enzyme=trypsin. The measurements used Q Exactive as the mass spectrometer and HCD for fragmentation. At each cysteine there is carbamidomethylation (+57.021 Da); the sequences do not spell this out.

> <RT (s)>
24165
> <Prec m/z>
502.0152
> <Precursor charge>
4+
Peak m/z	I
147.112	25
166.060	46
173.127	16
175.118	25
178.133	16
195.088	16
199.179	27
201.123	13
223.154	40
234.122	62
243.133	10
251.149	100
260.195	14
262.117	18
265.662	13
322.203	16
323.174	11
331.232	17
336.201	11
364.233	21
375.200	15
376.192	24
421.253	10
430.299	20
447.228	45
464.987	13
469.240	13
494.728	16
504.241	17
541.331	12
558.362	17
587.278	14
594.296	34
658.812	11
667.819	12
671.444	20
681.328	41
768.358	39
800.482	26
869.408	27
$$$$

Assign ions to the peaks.
ion	m/z
y1	175.118
y3	376.192
y4	447.228
y5	594.296
y6	681.328
y7	768.358
y8	869.408
y13^2	667.819
b2	251.149
b3	364.233
b6^2	336.201
y9-18^2	494.728
y13-18^2	658.812
a2	223.154
int(SL-28)	173.127
int(GH)	195.088
int(SL)	201.123
int(HLIG)	421.253

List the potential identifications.
1. IHLIGHSLGAHTSSFASNR [99%]
Likely interfering peptide: NFLETVELQVALK (3+, m/z 501.95): y1 147.112, y2 260.195, b2 262.117, y3 331.232, b3 375.200, y4 430.299, b4 504.241, y6 671.444, y7 800.482